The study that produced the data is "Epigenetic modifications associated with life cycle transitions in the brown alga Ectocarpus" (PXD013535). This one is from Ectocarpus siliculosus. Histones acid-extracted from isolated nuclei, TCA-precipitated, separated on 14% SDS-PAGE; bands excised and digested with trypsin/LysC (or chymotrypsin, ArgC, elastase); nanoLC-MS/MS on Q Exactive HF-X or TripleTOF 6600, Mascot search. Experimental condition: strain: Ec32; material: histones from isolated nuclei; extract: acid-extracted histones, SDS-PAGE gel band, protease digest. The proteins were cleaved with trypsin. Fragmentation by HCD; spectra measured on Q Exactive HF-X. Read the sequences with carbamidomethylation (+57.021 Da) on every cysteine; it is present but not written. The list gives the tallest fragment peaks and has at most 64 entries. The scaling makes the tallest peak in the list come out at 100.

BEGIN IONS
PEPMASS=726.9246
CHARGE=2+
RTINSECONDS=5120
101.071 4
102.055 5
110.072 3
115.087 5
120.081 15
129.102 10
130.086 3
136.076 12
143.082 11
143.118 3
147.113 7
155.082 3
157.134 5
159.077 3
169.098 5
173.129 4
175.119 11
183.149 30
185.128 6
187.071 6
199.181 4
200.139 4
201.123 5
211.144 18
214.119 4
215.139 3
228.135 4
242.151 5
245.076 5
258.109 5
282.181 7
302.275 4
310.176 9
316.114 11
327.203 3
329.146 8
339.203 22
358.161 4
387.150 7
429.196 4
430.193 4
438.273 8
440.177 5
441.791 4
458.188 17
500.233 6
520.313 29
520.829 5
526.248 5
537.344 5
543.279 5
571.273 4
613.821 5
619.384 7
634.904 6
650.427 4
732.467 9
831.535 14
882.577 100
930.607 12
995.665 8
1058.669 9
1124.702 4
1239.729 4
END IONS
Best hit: AAADEIPLTLAVLR (0.90)
Modifications: none
Molecular formula: C65H113N17O20
Monoisotopic mass: 1451.8348 Da
Matched intensity: 40%
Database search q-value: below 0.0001
Organism: Ectocarpus siliculosus
Precursor neutral mass: 1451.835 Da
Stretches of unproven order: P7-L13
Fragment assignments:
ion	m/z
E immonium	102.055
a2	115.087
b2	143.082
y1	175.119
b3	214.119
internal AAD	258.109
internal ADE	316.114
b4	329.146
internal DEI	358.161
internal AADE	387.150
internal ADEI	429.196
a5	430.193
b5-H2O	440.177
y8++	441.791
b5	458.188
a6	543.279
b6	571.273
y8	882.577
y9	995.665
y10	1124.702
y11	1239.729